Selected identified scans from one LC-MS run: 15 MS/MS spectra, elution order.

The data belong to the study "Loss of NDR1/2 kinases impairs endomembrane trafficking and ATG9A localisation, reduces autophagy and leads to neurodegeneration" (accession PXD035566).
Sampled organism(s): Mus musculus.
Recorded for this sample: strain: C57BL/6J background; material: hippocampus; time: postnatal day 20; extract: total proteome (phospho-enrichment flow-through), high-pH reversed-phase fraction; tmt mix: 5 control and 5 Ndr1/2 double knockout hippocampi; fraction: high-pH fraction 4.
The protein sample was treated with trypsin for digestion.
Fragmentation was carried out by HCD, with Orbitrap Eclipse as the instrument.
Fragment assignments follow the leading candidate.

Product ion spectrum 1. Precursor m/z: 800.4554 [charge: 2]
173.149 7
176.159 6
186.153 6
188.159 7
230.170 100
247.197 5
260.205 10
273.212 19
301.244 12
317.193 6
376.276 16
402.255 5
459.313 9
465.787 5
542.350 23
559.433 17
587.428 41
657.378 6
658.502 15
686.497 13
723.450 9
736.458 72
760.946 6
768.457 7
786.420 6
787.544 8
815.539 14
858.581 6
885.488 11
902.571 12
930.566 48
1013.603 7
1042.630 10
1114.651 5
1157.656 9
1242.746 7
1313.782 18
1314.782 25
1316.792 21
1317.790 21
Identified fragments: y(1) +K(+229.16) (376.276), b(1) +(+229.16)-K(+229.16) (587.428), b(2) +V (686.497), b(3) +E (815.539), b(4) +D (930.566), b(4)^2+ (465.787), y(2)-64 (459.313), b(5)-64 (1013.603), a(1) (559.433), a(2) (658.502), a(3) (787.544), a(4) (902.571), p-64^2+ (768.457), whole tag (230.170)
Likeliest peptide: (+229.16)-K(+229.16)VEDM(+15.99)M(+15.99)K(+229.16)
Match probability: 0.98
Modified residues: a TMT 6/10/11-plex tag on the N-terminus, a TMT 6/10/11-plex tag on K1, oxidation on M5, oxidation on M6 and a TMT 6/10/11-plex tag on K7; Formula: C60[13C]12H125N12[15N]3O20S2; Species: Mus musculus

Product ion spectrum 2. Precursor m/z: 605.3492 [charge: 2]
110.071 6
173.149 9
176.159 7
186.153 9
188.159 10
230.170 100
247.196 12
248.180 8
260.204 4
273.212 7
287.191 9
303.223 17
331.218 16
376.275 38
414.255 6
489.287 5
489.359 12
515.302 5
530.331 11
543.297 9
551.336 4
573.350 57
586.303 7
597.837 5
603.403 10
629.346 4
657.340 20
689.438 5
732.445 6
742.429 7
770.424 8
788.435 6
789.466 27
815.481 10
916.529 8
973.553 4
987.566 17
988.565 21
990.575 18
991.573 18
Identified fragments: y(1) +K(+229.16) (376.275), y(2) +L (489.359), y(4) +EA (689.438), b(1) +(+229.16)-G (287.191), b(4)-64 (586.303), b(5)-64 (657.340), b(6)-64 (770.424), p-64^2+ (573.350), whole tag (230.170)
Likeliest peptide: (+229.16)-GM(+15.99)SEALK(+229.16)
Match probability: 0.90
Modified residues: a TMT 6/10/11-plex tag on the N-terminus, oxidation on M2 and a TMT 6/10/11-plex tag on K7; Formula: C46[13C]8H94N10[15N]2O16S; Species: Mus musculus

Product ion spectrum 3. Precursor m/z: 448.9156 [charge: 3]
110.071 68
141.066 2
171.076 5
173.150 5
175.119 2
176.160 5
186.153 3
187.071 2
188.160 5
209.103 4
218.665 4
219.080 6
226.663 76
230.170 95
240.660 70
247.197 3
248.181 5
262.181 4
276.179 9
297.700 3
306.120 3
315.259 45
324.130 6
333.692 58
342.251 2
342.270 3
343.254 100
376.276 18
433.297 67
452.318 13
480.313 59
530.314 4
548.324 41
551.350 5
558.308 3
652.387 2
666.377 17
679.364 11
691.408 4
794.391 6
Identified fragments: y(1) +K(+229.16) (376.276), y(2) +G (433.297), y(3) +D (548.324), y(4) +M (679.364), y(5) +D (794.391), b(1) +(+229.16)-I (343.254), b(2) +H (480.313), b(2)^2+ (240.660), b(3) +A (551.350), b(3)^2+ (276.179), b(4) +D (666.377), b(4)^2+ (333.692), y(3)-18 (530.314), a(1) (315.259), a(2) (452.318), int AD (187.071), int HA (209.103), int HAD (324.130), immonium H (110.071), whole tag (230.170)
Likeliest peptide: (+229.16)-IHADMDGK(+229.16)
Match probability: 0.99
Modified residues: a TMT 6/10/11-plex tag on the N-terminus and a TMT 6/10/11-plex tag on K8; Formula: C52[13C]8H99N13[15N]2O17S; Species: Mus musculus

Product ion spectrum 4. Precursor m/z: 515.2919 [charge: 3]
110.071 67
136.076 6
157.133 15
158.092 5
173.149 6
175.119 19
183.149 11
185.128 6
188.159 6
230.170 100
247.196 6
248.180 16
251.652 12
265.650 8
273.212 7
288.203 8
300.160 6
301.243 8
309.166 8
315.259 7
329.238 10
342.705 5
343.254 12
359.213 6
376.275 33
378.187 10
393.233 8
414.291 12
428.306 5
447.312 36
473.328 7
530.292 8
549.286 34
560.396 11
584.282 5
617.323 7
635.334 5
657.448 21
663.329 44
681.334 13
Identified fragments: y(1) +K(+229.16) (376.275), y(2) +A (447.312), y(3) +I (560.396), y(4) +P (657.448), b(3) +(+229.16)-GFD (549.286), b(4) +N (663.329), a(4) (635.334), immonium H (110.071), whole tag (230.170)
Likeliest peptide: (+229.16)-GFDNHSPIAK(+229.16)
Match probability: 0.99
Modified residues: a TMT 6/10/11-plex tag on the N-terminus and a TMT 6/10/11-plex tag on K10; Formula: C64[13C]8H112N16[15N]2O19; Species: Mus musculus

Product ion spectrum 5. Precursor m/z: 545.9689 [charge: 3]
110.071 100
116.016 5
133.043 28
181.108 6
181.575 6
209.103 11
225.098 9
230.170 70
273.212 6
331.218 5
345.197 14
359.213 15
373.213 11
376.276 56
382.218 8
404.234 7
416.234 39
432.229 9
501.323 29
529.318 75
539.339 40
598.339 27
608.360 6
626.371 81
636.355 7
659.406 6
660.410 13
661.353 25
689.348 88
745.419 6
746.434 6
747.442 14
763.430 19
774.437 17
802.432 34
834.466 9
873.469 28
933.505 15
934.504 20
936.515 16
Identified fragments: y(1) +K(+229.16) (376.276), y(2) +Y (539.339), y(3) +S (626.371), y(4) +H (763.430), y(4)^2+ (382.218), y(5) +A (834.466), b(1) +(+229.16)-E (359.213), b(2) +G (416.234), b(3) +I (529.318), b(4) +C(+57.02) (689.348), b(5) +I (802.432), b(6) +A (873.469), y(3)-18 (608.360), y(4)-18 (745.419), y(4)-18^2+ (373.213), a(1) (331.218), a(3) (501.323), a(4) (661.353), a(5) (774.437), int AH-28 (181.108), int AH (209.103), int HS (225.098), immonium H (110.071), immonium C(cam) (133.043), whole tag (230.170)
Likeliest peptide: (+229.16)-EGIC(+57.02)IAHSYK(+229.16)
Match probability: 0.99
Modified residues: a TMT 6/10/11-plex tag on the N-terminus, carbamidomethylation on C4 and a TMT 6/10/11-plex tag on K10; Formula: C67[13C]8H120N16[15N]2O20S; Species: Mus musculus

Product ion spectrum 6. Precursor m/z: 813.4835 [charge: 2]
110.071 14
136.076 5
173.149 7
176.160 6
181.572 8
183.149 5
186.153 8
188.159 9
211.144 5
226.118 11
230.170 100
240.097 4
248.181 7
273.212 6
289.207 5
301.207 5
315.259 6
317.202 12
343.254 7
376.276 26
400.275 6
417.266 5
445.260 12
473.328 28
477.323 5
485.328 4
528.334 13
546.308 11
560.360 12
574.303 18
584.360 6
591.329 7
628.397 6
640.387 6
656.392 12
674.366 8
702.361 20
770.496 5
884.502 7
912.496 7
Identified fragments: y(1) +K(+229.16) (376.276), y(2) +P (473.328), b(1) +(+229.16)-S (317.202), b(2) +Q (445.260), b(3) +E (574.303), b(4) +Q (702.361), b(6) +PL (912.496), y(3)-17 (584.360), a(1) (289.207), a(2) (417.266), a(3) (546.308), a(4) (674.366), a(6) (884.502), whole tag (230.170)
Likeliest peptide: (+229.16)-SQEQPLLQPK(+229.16)
Match probability: 0.99
Modified residues: a TMT 6/10/11-plex tag on the N-terminus and a TMT 6/10/11-plex tag on K10; Formula: C67[13C]8H126N16[15N]2O21; Species: Mus musculus

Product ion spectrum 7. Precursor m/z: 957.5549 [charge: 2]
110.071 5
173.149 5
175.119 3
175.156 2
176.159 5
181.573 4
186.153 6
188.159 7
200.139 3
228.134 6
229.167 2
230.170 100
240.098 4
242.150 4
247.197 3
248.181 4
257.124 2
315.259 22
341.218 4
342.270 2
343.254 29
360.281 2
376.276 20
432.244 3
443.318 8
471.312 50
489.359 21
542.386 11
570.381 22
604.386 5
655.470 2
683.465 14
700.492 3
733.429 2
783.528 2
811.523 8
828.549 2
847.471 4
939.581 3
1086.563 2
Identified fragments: y(1) +K(+229.16) (376.276), y(2) +L (489.359), y(3) +D (604.386), y(4) +E (733.429), y(5) +N (847.471), b(1) +(+229.16)-I (343.254), b(2) +Q (471.312), b(3) +V (570.381), b(4) +L (683.465), b(5) +Q (811.523), b(6) +Q (939.581), y(7)-17 (1086.563), a(1) (315.259), a(2) (443.318), a(3) (542.386), a(4) (655.470), a(5) (783.528), int QV-28 (200.139), int QV (228.134), int LQ (242.150), int QQ (257.124), int QVL (341.218), whole tag (230.170)
Likeliest peptide: (+229.16)-IQVLQQQNEDLK(+229.16)
Match probability: 0.99
Modified residues: a TMT 6/10/11-plex tag on the N-terminus and a TMT 6/10/11-plex tag on K12; Formula: C78[13C]8H146N20[15N]2O26; Species: Mus musculus

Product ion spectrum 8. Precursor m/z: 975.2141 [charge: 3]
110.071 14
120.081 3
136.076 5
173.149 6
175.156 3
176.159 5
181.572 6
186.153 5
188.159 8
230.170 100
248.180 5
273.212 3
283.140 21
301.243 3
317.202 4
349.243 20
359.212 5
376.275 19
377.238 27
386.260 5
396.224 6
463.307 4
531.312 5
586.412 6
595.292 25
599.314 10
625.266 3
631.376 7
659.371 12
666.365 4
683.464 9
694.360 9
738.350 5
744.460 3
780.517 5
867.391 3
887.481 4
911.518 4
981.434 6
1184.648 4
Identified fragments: y(1) +K(+229.16) (376.275), y(3) +PI (586.412), y(4) +P (683.464), y(5) +P (780.517), b(1) +(+229.16)-E (359.212), b(4) +YTD (738.350), b(5) +E (867.391), b(6) +N (981.434), immonium Y (136.076), whole tag (230.170)
Likeliest peptide: (+229.16)-EYTDENIQEGLAPK(+229.16)PPPPIK(+229.16)
Match probability: 0.90
Modified residues: a TMT 6/10/11-plex tag on the N-terminus, a TMT 6/10/11-plex tag on K14 and a TMT 6/10/11-plex tag on K20; Formula: C125[13C]12H218N27[15N]3O39; Species: Mus musculus

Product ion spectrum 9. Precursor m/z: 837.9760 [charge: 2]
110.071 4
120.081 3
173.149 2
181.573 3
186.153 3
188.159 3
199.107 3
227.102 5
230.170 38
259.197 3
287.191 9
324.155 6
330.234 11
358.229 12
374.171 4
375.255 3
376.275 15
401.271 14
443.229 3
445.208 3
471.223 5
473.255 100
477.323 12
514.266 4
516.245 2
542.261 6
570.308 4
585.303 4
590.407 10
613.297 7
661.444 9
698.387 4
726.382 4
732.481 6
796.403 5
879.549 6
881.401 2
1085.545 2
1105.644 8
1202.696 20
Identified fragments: y(1) +K(+229.16) (376.275), y(2) +T (477.323), y(3) +L (590.407), y(4) +A (661.444), y(5) +A (732.481), y(6) +F (879.549), y(8) +PE (1105.644), y(9) +P (1202.696), b(1) +(+229.16)-G (287.191), b(2) +A (358.229), b(3) +D (473.255), b(4) +P (570.308), b(6) +PE (796.403), b(9) +FAA (1085.545), a(1) (259.197), a(2) (330.234), int PE-28 (199.107), int PE (227.102), int PPE (324.155), int PEF (374.171), int PEFA (445.208), int PPEF (471.223), int PEFAA (516.245), int PPEFA (542.261), int PPEFAA (613.297), immonium F (120.081), whole tag (230.170)
Likeliest peptide: (+229.16)-GADPPEFAALTK(+229.16)
Match probability: 0.99
Modified residues: a TMT 6/10/11-plex tag on the N-terminus and a TMT 6/10/11-plex tag on K12; Formula: C71[13C]8H125N15[15N]2O22; Species: Mus musculus

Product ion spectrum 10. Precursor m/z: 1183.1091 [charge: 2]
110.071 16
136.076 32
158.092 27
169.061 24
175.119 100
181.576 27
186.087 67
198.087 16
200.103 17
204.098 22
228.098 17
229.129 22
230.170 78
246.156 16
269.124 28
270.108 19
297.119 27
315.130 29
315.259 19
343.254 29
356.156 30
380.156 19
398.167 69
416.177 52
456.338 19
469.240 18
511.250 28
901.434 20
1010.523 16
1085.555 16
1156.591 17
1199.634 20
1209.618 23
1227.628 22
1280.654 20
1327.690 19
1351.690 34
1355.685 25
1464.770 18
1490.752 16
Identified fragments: y(1) +R (175.119), y(2) +A (246.156), y(10) (1010.523), y(12) +AQ (1209.618), y(13) +A (1280.654), y(14) +A (1351.690), y(15) +I (1464.770), b(3) +(+42.01)-SGQ (315.130), b(4) +T (416.177), b(8) (901.434), b(10) +IA (1085.555), b(11) +A (1156.591), b(12) +A (1227.628), b(13) +Q (1355.685), y(1)-17 (158.092), y(2)-17 (229.129), b(2)-18 (169.061), b(3)-18 (297.119), b(4)-18 (398.167), b(5)-18 (511.250), a(12) (1199.634), a(13) (1327.690), int GQ (186.087), int AQ (200.103), immonium Y (136.076)
Likeliest peptide: (+42.01)-SGQTLTDRIAAAQYSVTGSAVAR
Match probability: 0.90
Modified residues: acetylation on the N-terminus; Formula: C99H165N31O36; Species: Mus musculus

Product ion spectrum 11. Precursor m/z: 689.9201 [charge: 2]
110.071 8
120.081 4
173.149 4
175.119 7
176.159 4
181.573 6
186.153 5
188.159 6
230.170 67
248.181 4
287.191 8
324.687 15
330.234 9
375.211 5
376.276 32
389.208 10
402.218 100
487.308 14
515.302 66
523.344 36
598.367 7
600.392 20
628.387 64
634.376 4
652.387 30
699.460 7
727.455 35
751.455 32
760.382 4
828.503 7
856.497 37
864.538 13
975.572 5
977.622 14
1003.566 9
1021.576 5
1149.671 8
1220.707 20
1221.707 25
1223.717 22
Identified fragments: y(1) +K(+229.16) (376.276), y(2) +F (523.344), y(3) +E (652.387), y(4) +V (751.455), y(5) +I (864.538), y(6) +L (977.622), b(1) +(+229.16)-G (287.191), b(2) +D (402.218), b(3) +L (515.302), b(4) +I (628.387), b(5) +V (727.455), b(6) +E (856.497), b(7) +F (1003.566), y(3)-18 (634.376), a(3) (487.308), a(4) (600.392), a(5) (699.460), a(6) (828.503), a(7) (975.572), immonium F (120.081), whole tag (230.170)
Likeliest peptide: (+229.16)-GDLIVEFK(+229.16)
Match probability: 0.99
Modified residues: a TMT 6/10/11-plex tag on the N-terminus and a TMT 6/10/11-plex tag on K8; Formula: C59[13C]8H109N11[15N]2O17; Species: Mus musculus

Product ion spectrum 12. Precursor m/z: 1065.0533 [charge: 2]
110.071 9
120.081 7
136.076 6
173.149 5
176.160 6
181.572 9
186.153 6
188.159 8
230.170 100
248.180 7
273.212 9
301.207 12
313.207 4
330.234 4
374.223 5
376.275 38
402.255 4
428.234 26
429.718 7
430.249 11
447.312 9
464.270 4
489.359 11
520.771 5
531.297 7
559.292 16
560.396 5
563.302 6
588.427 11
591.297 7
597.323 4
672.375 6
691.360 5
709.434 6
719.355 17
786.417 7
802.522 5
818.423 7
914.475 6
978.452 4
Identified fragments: y(1) +K(+229.16) (376.275), y(2) +L (489.359), y(3) +V (588.427), y(5) +VD (802.522), b(2)-64 (428.234), b(3)-64 (591.297), b(4)-64 (719.355), b(5)-64 (818.423), b(6)-64 (978.452), immonium Y (136.076), whole tag (230.170)
Likeliest peptide: (+229.16)-M(+15.99)DYQVC(+57.02)VADVDVLK(+229.16)
Match probability: 0.90
Modified residues: a TMT 6/10/11-plex tag on the N-terminus, oxidation on M1, carbamidomethylation on C6 and a TMT 6/10/11-plex tag on K14; Formula: C87[13C]8H155N19[15N]2O29S2; Species: Mus musculus

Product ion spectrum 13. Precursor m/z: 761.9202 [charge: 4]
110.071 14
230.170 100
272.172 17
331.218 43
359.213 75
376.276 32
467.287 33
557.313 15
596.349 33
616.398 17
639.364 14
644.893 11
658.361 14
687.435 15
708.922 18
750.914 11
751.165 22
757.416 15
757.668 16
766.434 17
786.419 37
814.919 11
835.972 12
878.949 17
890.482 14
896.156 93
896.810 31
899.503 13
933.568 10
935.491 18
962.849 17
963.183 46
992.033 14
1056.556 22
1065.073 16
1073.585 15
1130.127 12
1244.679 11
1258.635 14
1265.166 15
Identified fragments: y(1) +K(+229.16) (376.276), y(7) (933.568), y(7)^2+ (467.287), y(10)^2+ +LLE (644.893), y(11)^2+ +Q (708.922), y(12)^2+ +D (766.434), y(14)^3+ +VR (596.349), y(15)^3+ +E (639.364), y(17)^2+ +TE (1073.585), y(18)^2+ +I (1130.127), y(20)^2+ +TQ (1244.679), y(22)^3+ +PT (896.156), b(1) +(+229.16)-E (359.213), b(3) +PT (557.313), b(4) +T (658.361), b(5) +Q (786.419), b(6) +I (899.503), b(9) +TEE (1258.635), b(12)^2+ +VRD (814.919), b(13)^2+ +Q (878.949), b(14)^2+ +L (935.491), b(15)^2+ +L (992.033), b(16)^2+ +E (1056.556), y(3)-17 (616.398), y(4)-17 (687.435), y(13)-17^2+ (835.972), y(17)-17^2+ (1065.073), a(1) (331.218), p-17^4+ (757.668), whole tag (230.170)
Likeliest peptide: (+229.16)-EPTTQITEEVRDQLLEASAATRK(+229.16)
Match probability: 0.99
Modified residues: a TMT 6/10/11-plex tag on the N-terminus and a TMT 6/10/11-plex tag on K23; Formula: C124[13C]8H224N34[15N]2O45; Species: Mus musculus

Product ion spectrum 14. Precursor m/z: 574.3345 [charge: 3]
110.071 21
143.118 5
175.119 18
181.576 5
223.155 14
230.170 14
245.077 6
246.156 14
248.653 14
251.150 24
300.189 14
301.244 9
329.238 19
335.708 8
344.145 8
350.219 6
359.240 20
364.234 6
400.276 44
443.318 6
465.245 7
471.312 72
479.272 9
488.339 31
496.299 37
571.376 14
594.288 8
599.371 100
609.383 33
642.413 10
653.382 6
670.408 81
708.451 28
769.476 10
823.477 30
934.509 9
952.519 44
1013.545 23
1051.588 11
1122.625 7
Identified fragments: y(1) +R (175.119), y(2) +A (246.156), y(3) +I (359.240), y(4) +H (496.299), y(4)^2+ (248.653), y(5) +L (609.383), y(6) +V (708.451), y(7) +D (823.477), y(8) +E (952.519), y(9) +V (1051.588), y(10) +A (1122.625), b(1) +(+229.16)-V (329.238), b(2) +A (400.276), b(3) +A (471.312), b(4) +Q (599.371), b(5) +A (670.408), b(6) +V (769.476), b(8) +ED (1013.545), y(4)-17 (479.272), y(8)-18 (934.509), b(5)-17 (653.382), a(1) (301.244), a(3) (443.318), a(4) (571.376), a(5) (642.413), int LH-28 (223.155), int ED (245.077), int LH (251.150), int VED (344.145), int VLH (350.219), int LHI (364.234), int DVLH (465.245), immonium H (110.071), whole tag (230.170)
Likeliest peptide: (+229.16)-VAAQAVEDVLHIAR
Match probability: 0.99
Modified residues: a TMT 6/10/11-plex tag on the N-terminus; Formula: C73[13C]4H130N21[15N]O22; Species: Mus musculus

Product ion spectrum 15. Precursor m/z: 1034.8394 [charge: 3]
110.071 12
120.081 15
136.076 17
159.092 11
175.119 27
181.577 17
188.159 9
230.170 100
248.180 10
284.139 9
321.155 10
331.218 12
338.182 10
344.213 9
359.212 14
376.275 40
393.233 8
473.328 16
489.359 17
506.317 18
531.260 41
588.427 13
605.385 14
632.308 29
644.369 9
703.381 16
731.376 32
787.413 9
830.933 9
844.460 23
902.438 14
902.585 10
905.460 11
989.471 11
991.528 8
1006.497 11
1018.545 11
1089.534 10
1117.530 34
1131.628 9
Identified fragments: y(1) +R (175.119), y(2) +Y (338.182), b(1) +(+229.16)-E (359.212), b(3) +GD (531.260), b(4) +T (632.308), b(5) +V (731.376), b(6) +I (844.460), b(7) +F (991.528), y(2)-17 (321.155), y(7)-64 (905.460), y(8)-64 (1018.545), y(9)-64 (1131.628), a(1) (331.218), a(5) (703.381), immonium F (120.081), immonium Y (136.076), immonium W (159.092), whole tag (230.170)
Likeliest peptide: (+229.16)-EGDTVIFASDDEQDRILWVQAM(+15.99)YR
Match probability: 0.90
Modified residues: a TMT 6/10/11-plex tag on the N-terminus and oxidation on M22; Formula: C133[13C]4H209N34[15N]O45S